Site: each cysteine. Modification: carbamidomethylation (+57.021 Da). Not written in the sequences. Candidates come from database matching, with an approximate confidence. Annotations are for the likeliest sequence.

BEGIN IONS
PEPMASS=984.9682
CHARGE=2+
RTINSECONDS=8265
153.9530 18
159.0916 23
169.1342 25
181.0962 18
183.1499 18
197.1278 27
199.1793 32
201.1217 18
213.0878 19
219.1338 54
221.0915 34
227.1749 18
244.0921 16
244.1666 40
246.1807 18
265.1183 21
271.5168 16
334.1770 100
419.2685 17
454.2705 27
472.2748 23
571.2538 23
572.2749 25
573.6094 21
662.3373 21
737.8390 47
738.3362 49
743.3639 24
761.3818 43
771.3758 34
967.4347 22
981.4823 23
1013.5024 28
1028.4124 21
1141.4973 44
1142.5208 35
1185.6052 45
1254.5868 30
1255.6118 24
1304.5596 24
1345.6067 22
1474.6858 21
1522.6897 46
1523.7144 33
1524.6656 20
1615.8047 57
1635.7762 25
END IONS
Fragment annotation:
mz,ion
201.12,y2-H2O+
219.13,y2+
221.09,b2+
334.18,b3+
737.84,b12++
738.34,b6+
743.36,y6-H2O+
761.38,y6+
1474.69,b12+
1522.69,y12+
1635.78,y13+
Top hit: YGIICMEDLIHEIYTV (confident, 99%)
PTMs: only the fixed ones; Chemical formula: C89H137N19O27S2; Calculated monoisotopic mass: 1967.9373 Da; Bond coverage: 7 of 15; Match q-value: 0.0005; Precursor neutral mass: 1967.922 Da; Order taken from the database: Y1-G2, C5-M6, E7-I10, H11-E12, I13-Y14, T15-V16

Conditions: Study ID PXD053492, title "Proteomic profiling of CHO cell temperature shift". Material from Cricetulus griseus was analysed. Sample details: strain: CHO-K1 (monoclonal antibody producing); material: cells; medium: SFM-II; treatment: 37 °C (no shift). Enzyme used for proteolysis: trypsin. Note that the data were acquired on Orbitrap Eclipse with HCD fragmentation.